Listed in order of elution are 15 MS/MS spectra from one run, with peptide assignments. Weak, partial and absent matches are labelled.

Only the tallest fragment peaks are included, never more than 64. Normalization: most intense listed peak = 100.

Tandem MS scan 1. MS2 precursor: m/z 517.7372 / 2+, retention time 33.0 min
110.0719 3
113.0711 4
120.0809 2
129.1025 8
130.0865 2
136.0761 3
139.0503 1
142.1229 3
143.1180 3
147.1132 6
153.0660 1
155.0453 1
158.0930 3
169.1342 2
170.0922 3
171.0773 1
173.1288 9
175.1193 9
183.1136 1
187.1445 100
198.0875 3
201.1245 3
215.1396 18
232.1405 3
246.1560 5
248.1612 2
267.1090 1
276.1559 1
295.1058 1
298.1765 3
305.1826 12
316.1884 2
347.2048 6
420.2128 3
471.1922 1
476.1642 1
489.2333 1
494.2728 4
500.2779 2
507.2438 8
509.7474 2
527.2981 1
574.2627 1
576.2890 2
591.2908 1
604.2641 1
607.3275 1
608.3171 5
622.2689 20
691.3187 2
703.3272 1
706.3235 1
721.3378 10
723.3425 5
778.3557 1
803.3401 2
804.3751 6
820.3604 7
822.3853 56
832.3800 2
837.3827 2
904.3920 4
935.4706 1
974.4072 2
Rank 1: (+26)-NGNDNFTAR
Certainty: 85%
Also possible: another sequence or form, probability 15%
Theoretical neutral mass: 1033.4577 Da; Bonds covered: 7 of 8
Ion assignments:
ion	m/z
y1	175.1193
y2	246.1560
y3	347.2048
y4	494.2728
y5	608.3171
y6	723.3425
y7	837.3827
b2	198.0875
y1-NH3	158.0930
y5-NH3	591.2908
y7-NH3	820.3604
b3-NH3	295.1058
a1	113.0711
a2	170.0922
Imm-F	120.0809

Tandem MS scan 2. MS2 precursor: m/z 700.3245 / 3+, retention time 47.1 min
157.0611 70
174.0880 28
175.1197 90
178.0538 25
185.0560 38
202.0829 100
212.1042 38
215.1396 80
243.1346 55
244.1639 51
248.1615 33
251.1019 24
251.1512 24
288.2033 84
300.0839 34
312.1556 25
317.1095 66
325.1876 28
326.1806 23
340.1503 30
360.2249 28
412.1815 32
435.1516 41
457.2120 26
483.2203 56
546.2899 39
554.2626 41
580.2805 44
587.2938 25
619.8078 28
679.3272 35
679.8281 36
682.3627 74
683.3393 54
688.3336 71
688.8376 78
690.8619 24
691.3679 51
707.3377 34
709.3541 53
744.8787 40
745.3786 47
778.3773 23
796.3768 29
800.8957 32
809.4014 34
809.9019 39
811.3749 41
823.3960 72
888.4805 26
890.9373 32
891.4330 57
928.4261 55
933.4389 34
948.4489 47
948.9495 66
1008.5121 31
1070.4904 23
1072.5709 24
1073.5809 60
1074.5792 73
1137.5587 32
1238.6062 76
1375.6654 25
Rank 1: LESFGQQTHHHWNSFSR via the M+1 peak
Certainty: 90%
Theoretical neutral mass: 2096.9565 Da; Bonds covered: 6 of 16
Ion assignments:
ion	m/z
y1	175.1197
y6	796.3768
y7	933.4389
y8	1070.4904
y13²⁺	811.3749
y15²⁺	928.4261
b2	243.1346
b3-H2O	312.1556
a2	215.1396

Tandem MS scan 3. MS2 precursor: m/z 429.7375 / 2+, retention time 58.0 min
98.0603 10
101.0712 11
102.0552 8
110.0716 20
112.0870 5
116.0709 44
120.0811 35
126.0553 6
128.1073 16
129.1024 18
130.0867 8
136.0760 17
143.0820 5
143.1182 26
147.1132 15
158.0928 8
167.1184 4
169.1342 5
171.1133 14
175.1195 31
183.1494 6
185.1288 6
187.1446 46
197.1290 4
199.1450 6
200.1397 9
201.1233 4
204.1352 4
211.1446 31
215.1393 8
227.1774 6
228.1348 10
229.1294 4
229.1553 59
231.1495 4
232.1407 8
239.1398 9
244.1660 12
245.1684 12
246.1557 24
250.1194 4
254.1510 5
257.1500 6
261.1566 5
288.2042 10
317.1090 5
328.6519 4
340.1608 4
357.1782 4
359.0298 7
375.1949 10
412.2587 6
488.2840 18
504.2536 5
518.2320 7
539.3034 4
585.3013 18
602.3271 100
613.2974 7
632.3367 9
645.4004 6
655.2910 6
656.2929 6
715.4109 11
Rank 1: (ac)-TINIEAR
Certainty: 85%
Also possible: another sequence or form, probability 15%
Theoretical neutral mass: 857.4607 Da; Bonds covered: 6 of 6
Ion assignments:
ion	m/z
y1	175.1195
y2	246.1557
y3	375.1949
y4	488.2840
y5	602.3271
y6	715.4109
b2	257.1500
y1-NH3	158.0928
y2-NH3	229.1294
y5-NH3	585.3013
b2-H2O	239.1398
a1	116.0709
a2	229.1553
IN-CO internal	200.1397
IN internal	228.1348
NIE internal	357.1782
Imm-E	102.0552
Imm-R-NH3	112.0870

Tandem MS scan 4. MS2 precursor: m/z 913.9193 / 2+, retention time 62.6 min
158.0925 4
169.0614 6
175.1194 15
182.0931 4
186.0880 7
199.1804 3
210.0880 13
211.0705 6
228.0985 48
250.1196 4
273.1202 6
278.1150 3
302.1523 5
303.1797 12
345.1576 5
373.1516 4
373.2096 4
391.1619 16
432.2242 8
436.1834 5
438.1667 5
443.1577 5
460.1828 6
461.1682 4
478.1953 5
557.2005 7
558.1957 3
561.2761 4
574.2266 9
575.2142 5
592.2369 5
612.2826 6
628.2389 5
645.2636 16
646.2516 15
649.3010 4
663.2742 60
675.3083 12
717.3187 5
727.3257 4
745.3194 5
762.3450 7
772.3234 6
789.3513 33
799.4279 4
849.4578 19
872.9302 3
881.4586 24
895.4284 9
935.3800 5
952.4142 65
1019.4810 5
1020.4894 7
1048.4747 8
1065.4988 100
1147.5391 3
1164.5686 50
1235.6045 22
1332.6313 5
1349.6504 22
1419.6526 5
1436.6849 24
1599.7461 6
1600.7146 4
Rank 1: (ac)-ANYSNAVLYNNEEQR
Certainty: 45%
Also possible: another sequence or form, probability 55%
Ion assignments:
ion	m/z
y1	175.1194
y2	303.1797
y3	432.2242
y5	675.3083
y6	789.3513
y7	952.4142
y8	1065.4988
y9	1164.5686
y10	1235.6045
y11	1349.6504
y12	1436.6849
y13	1599.7461
b2	228.0985
b3	391.1619
b4	478.1953
b5	592.2369
b6	663.2742
b7	762.3450
y1-NH3	158.0925
y6-NH3	772.3234
y7-NH3	935.3800
y8-NH3	1048.4747
y9-NH3	1147.5391
y11-NH3	1332.6313
y12-NH3	1419.6526
b2-H2O	210.0880
b2-NH3	211.0705
b3-H2O	373.1516
b4-H2O	460.1828
b4-NH3	461.1682
b5-H2O	574.2266
b5-NH3	575.2142
b6-H2O	645.2636
b6-NH3	646.2516
b7-NH3	745.3194
b9-H2O	1020.4894
NA internal	186.0880
NY-CO internal	250.1196
SNA internal	273.1202
NY internal	278.1150
YSNA internal	436.1834

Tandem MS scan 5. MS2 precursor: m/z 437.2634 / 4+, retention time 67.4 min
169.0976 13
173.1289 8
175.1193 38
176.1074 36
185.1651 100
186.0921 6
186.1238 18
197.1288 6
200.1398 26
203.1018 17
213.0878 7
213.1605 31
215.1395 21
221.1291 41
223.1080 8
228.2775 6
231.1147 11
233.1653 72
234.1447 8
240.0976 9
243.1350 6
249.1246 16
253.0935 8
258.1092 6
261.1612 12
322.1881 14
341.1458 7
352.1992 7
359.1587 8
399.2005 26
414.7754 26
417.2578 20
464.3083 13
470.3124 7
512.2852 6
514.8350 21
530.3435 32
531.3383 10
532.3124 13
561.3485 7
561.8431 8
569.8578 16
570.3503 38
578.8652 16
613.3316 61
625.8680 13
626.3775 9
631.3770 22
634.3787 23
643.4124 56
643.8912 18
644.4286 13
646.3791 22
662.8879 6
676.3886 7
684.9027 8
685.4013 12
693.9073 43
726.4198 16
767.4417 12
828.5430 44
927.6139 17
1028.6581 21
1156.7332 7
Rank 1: VIFTEQTVK(cam)LINKR
Certainty: 75%
Also possible: another sequence or form, probability 25%
Ion assignments:
ion	m/z
y1	175.1193
y3	417.2578
y4	530.3435
y6	828.5430
y6²⁺	414.7754
y7	927.6139
y7²⁺	464.3083
y8	1028.6581
y8²⁺	514.8350
y9²⁺	578.8652
y11²⁺	693.9073
y12²⁺	767.4417
b2	213.1605
y9-H2O²⁺	569.8578
y9-NH3²⁺	570.3503
y10-H2O²⁺	634.3787
y11-H2O²⁺	684.9027
y11-NH3²⁺	685.4013
a2	185.1651
FT-CO internal	221.1291
FT-H2O internal	231.1147
IF-CO internal	233.1653
EQ-H2O internal	240.0976
FT internal	249.1246
EQ internal	258.1092
IF internal	261.1612
TEQ-H2O internal	341.1458
TEQ internal	359.1587

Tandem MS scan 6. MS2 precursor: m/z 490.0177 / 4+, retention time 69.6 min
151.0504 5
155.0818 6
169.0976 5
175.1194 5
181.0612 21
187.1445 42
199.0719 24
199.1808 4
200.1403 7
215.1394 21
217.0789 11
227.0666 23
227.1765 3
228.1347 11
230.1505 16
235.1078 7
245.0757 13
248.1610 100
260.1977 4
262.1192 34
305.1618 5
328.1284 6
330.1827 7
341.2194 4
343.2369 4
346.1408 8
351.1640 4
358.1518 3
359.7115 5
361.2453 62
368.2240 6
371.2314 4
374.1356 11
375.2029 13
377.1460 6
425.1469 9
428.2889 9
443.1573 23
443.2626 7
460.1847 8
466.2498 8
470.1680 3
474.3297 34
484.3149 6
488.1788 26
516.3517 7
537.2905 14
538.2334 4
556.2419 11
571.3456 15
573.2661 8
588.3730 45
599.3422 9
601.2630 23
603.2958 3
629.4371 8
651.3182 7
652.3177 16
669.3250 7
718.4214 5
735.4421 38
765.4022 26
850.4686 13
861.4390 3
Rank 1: none found

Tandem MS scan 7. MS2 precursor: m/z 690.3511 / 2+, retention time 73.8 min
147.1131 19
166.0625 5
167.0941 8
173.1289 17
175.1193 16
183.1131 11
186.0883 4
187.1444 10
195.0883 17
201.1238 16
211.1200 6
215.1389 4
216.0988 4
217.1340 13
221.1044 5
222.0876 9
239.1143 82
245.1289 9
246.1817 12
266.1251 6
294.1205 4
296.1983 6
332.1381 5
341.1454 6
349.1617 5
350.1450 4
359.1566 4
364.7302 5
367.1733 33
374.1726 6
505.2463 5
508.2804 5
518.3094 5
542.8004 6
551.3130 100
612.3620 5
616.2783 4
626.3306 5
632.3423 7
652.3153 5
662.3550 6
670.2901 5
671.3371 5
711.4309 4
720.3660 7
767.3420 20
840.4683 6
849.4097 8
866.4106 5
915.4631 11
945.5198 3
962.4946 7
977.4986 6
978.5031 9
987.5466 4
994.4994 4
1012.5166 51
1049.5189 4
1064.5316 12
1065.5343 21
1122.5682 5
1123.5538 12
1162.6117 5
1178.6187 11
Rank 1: THQPPFYFDVK via the M+1 peak
Certainty: 90%
Theoretical neutral mass: 1377.6717 Da; Bonds covered: 7 of 10
Ion assignments:
ion	m/z
y1	147.1131
y2	246.1817
y4	508.2804
y5	671.3371
y7	915.4631
y8	1012.5166
b2	239.1143
b3	367.1733
y8-H2O	994.4994
y9-H2O	1122.5682
y9-NH3	1123.5538
b2-H2O	221.1044
b3-H2O	349.1617
b3-NH3	350.1450
a2	211.1200
PPFY internal	505.2463
PPFYF internal	652.3153
PFYFD internal	670.2901
PPFYFD internal	767.3420

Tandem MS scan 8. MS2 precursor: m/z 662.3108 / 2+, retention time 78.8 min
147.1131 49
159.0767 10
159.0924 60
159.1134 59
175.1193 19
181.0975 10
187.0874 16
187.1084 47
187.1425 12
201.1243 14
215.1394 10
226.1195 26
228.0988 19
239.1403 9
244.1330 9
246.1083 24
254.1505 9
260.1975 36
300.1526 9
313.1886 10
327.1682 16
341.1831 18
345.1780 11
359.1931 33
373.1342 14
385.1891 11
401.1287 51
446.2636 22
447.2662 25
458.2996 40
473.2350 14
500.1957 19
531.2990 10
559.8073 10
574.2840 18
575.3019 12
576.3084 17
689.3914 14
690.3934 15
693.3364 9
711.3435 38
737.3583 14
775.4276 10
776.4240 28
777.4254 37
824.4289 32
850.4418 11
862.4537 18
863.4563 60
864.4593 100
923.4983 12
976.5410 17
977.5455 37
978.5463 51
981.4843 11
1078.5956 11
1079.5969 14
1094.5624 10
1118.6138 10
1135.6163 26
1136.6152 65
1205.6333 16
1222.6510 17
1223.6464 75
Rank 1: C(pyrocam)AWVIHTNPDK
Certainty: 70%
Also possible: another sequence or form, probability 30%
Ion assignments:
ion	m/z
y1	147.1131
y3	359.1931
y4	473.2350
y5	574.2840
y6	711.3435
y7	824.4289
y8	923.4983
b3	401.1287
b4	500.1957
y2-H2O	244.1330
y3-H2O	341.1831
y6-H2O	693.3364
a3	373.1342
Imm-W	159.0924

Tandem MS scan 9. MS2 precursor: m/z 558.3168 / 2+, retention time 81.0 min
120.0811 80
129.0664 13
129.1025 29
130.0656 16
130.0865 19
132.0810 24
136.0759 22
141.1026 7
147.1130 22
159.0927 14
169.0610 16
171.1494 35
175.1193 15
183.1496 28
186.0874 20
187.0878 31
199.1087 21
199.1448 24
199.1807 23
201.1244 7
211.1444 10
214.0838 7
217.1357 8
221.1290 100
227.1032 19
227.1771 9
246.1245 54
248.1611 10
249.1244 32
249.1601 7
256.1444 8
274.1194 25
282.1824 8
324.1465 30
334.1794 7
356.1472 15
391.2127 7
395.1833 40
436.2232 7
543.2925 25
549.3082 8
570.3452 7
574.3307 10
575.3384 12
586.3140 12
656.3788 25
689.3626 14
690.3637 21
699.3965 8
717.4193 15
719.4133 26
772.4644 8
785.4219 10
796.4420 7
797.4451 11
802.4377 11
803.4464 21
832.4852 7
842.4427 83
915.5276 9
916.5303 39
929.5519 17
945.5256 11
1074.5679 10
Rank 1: GQPIAVLSAMK via the M+1 peak
Certainty: 90%
Theoretical neutral mass: 1113.6216 Da; Bonds covered: 5 of 10
Ion assignments:
ion	m/z
y1	147.1130
y4	436.2232
y5	549.3082
y7	719.4133
y9	929.5519
b2	186.0874
y1-H2O	129.1025
y1-NH3	130.0865
b2-NH3	169.0610

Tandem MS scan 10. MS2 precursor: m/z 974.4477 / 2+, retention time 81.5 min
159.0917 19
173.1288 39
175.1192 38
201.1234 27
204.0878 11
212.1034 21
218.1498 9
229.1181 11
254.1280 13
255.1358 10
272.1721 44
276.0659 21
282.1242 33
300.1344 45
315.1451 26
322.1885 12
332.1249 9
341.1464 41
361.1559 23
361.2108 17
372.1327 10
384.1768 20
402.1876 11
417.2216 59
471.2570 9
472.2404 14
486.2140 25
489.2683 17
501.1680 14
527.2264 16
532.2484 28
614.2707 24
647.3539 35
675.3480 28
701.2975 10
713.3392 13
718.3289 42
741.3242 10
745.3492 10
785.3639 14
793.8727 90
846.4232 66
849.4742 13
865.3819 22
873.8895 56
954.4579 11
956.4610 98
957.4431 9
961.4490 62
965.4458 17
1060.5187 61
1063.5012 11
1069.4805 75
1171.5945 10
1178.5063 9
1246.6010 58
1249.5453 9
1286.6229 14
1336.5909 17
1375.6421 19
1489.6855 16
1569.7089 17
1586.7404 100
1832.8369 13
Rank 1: SLC(cam)PNEWVDKWDNQR via the M+1 peak
Certainty: 99%
Theoretical neutral mass: 1945.8741 Da; Bonds covered: 12 of 14
Ion assignments:
ion	m/z
y1	175.1192
y3	417.2216
y4	532.2484
y5	718.3289
y6	846.4232
y7	961.4490
y8	1060.5187
y9	1246.6010
y10	1375.6421
y11	1489.6855
y11²⁺	745.3492
y12	1586.7404
y12²⁺	793.8727
y13²⁺	873.8895
b2	201.1234
b3	361.1559
b6	701.2975
y12-NH3	1569.7089
y12-NH3²⁺	785.3639
y13-NH3²⁺	865.3819
a2	173.1288
PN internal	212.1034
PNE internal	341.1464
C(cam)PN internal	372.1327
PNEW internal	527.2264
PNEWVD internal	741.3242
Imm-W	159.0917

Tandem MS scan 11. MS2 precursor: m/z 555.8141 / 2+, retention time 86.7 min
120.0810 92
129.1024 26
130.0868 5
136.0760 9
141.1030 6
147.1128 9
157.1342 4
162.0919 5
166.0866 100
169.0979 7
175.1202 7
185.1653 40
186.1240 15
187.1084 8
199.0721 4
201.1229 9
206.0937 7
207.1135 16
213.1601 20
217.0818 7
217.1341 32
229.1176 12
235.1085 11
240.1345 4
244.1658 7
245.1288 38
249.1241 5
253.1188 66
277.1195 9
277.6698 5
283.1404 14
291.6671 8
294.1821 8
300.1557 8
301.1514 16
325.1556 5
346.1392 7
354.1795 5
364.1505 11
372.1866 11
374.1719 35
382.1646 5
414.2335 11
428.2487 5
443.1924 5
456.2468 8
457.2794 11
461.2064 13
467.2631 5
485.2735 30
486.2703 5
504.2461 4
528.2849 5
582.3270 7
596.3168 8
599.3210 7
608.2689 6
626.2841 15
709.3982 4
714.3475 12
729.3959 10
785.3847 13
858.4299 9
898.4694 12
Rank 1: LVLAN(deam)AAYFK
Certainty: 98%
Theoretical neutral mass: 1109.6121 Da; Bonds covered: 7 of 9
Ion assignments:
ion	m/z
y1	147.1128
y2	294.1821
y4	528.2849
y5	599.3210
y6	714.3475
y7	785.3847
y8	898.4694
b2	213.1601
y1-H2O	129.1024
y1-NH3	130.0868
a2	185.1653
LAN(deam) internal	300.1557
Imm-F	120.0810
Imm-Y	136.0760

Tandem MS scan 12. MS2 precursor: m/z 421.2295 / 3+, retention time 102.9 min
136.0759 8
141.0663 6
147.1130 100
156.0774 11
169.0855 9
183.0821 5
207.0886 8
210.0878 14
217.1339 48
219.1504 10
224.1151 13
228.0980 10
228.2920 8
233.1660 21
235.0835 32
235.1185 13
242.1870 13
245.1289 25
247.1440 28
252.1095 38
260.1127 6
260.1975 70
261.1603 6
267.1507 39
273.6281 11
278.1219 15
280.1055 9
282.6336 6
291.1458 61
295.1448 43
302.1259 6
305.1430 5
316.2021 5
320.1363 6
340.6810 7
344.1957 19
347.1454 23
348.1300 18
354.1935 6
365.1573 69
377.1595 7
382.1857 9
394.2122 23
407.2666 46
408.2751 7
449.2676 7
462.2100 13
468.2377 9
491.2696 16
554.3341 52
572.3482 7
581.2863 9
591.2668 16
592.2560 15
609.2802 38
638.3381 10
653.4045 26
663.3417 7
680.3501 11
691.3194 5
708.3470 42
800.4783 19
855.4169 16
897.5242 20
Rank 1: (ac)-ANHPFVFFLK
Certainty: 80%
Also possible: another sequence or form, probability 20%
Ion assignments:
ion	m/z
y1	147.1130
y2	260.1975
y3	407.2666
y4	554.3341
y5	653.4045
y6	800.4783
y7	897.5242
y7²⁺	449.2676
b2	228.0980
b3	365.1573
b3²⁺	183.0821
b4	462.2100
b5	609.2802
b5²⁺	305.1430
b6	708.3470
b7	855.4169
y2-H2O	242.1870
b2-H2O	210.0878
b3-H2O	347.1454
b3-NH3	348.1300
b5-H2O	591.2668
b5-NH3	592.2560
b6-NH3	691.3194
a5	581.2863
a6	680.3501
PF-CO internal	217.1339
FV-CO internal	219.1504
NH-CO internal	224.1151
FL-CO internal	233.1660
HP internal	235.1185
PF internal	245.1289
FV internal	247.1440
NH internal	252.1095
FL internal	261.1603
FF-CO internal	267.1507
FF internal	295.1448
PFV internal	344.1957
HPF internal	382.1857
FVF internal	394.2122
PFVF internal	491.2696
PFVFF internal	638.3381

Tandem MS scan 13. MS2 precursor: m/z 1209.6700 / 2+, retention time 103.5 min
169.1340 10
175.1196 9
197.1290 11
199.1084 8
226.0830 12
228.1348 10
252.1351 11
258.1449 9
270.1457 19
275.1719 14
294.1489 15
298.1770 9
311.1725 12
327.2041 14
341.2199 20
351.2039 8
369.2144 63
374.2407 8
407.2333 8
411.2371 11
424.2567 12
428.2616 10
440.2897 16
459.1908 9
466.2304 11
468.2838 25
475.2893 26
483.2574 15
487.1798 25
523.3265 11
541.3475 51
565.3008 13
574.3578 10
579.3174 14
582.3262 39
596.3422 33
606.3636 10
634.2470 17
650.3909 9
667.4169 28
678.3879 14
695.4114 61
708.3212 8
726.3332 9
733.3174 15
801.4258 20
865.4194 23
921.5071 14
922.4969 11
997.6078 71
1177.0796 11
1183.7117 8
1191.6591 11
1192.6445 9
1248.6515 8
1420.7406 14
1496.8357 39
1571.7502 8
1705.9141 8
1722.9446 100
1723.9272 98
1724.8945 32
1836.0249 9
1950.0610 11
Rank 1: VPTAVNLPEPSESVPVNLVTVQK via the M+1 peak
Certainty: 99%
Theoretical neutral mass: 2416.3213 Da; Bonds covered: 13 of 22
Ion assignments:
ion	m/z
y2	275.1719
y3	374.2407
y4	475.2893
y5	574.3578
y9	997.6078
y11	1183.7117
y14	1496.8357
y16	1722.9446
y17	1836.0249
y18	1950.0610
b2	197.1290
b3	298.1770
b4	369.2144
b5	468.2838
b6	582.3262
b7	695.4114
b9	921.5071
b14	1420.7406
y2-NH3	258.1449
y16-NH3	1705.9141
b4-H2O	351.2039
b6-NH3	565.3008
b7-NH3	678.3879
a2	169.1340
a4	341.2199
a5	440.2897
a7	667.4169
PT internal	199.1084
NL internal	228.1348
PTA-H2O internal	252.1351
PTA internal	270.1457
PVN internal	311.1725
VNL internal	327.2041
VNLP internal	424.2567
PTAVN internal	483.2574
PVNLV internal	523.3265
PTAVNL internal	596.3422

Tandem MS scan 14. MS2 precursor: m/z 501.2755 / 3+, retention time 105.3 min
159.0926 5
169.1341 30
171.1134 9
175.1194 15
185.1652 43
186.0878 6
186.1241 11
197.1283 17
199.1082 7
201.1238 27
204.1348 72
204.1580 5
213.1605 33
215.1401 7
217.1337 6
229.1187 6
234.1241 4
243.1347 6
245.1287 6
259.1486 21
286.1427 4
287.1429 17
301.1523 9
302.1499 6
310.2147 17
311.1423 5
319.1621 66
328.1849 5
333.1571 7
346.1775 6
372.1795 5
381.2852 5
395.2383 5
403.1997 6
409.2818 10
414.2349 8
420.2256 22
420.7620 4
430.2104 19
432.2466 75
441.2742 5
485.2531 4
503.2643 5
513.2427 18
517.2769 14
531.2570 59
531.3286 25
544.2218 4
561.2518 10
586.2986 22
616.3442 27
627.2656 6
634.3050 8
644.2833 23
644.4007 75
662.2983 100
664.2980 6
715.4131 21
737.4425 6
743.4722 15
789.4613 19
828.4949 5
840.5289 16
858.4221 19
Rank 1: TPFGQMPVLVIDGK
Certainty: 75%
Also possible: another sequence or form, probability 25%
Ion assignments:
ion	m/z
y2	204.1348
y3	319.1621
y4	432.2466
y6	644.4007
y7	743.4722
y8	840.5289
y8²⁺	420.7620
b2	199.1082
b3	346.1775
b4	403.1997
b5	531.2570
b6	662.2983
b8	858.4221
y2-H2O	186.1241
y3-H2O	301.1523
y4-H2O	414.2349
b5-H2O	513.2427
b6-H2O	644.2833
a2	171.1134
a5	503.2643
a6	634.3050
PV-CO internal	169.1341
VL-CO internal	185.1652
GQ internal	186.0878
PV internal	197.1283
ID-CO internal	201.1238
VL internal	213.1605
PF-CO internal	217.1337
ID internal	229.1187
PF internal	245.1287
IDG internal	286.1427
PFG internal	302.1499
PVL internal	310.2147
VID internal	328.1849
FGQ internal	333.1571
PVLV internal	409.2818
PFGQ internal	430.2104
LVID internal	441.2742
PFGQM internal	561.2518

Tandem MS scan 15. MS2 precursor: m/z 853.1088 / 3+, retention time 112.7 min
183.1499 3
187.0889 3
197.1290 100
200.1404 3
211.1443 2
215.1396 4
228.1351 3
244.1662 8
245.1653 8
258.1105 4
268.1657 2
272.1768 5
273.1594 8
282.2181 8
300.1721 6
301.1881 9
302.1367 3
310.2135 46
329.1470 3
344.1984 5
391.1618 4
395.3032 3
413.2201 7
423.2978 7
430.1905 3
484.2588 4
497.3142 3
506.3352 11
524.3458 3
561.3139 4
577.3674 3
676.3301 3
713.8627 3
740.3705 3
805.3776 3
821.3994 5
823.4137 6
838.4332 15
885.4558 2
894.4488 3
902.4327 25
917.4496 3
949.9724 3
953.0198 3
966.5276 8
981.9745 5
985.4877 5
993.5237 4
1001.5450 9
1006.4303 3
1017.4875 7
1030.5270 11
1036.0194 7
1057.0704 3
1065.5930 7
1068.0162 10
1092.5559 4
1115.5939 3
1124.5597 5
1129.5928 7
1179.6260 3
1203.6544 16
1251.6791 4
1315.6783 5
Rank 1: (+26)-LGILTAEQFDQWVKPEDM(ox)LGPK
Certainty: 90%
Theoretical neutral mass: 2556.2934 Da; Bonds covered: 15 of 21
Ion assignments:
ion	m/z
y2	244.1662
y3	301.1881
y5	561.3139
y6	676.3301
y7	805.3776
y8	902.4327
y9	1030.5270
y10	1129.5928
y11	1315.6783
y15²⁺	917.4496
y16²⁺	981.9745
y17²⁺	1017.4875
y18²⁺	1068.0162
y19²⁺	1124.5597
b2	197.1290
b3	310.2135
b4	423.2978
b5	524.3458
y8-CH4SO	838.4332
y9-CH4SO	966.5276
y10-CH4SO	1065.5930
y11-CH4SO	1251.6791
y12-NH3²⁺	713.8627
y16-CH4SO²⁺	949.9724
y17-CH4SO²⁺	985.4877
y18-CH4SO²⁺	1036.0194
y19-CH4SO²⁺	1092.5559
b5-H2O	506.3352
b6-H2O	577.3674
a3	282.2181
a4	395.3032
LT internal	215.1396
EQ internal	258.1105
LGP internal	268.1657
TAE internal	302.1367
AEQ internal	329.1470
QFD internal	391.1618

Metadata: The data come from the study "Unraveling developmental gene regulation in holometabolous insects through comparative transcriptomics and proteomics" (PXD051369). Organism: Bombyx mori. Recorded for this sample: material: whole animal; time: pupa, day 3 post-pupation; stage: pupa. Digested with trypsin. Precursors were fragmented using HCD; instrument: Orbitrap Exploris 480.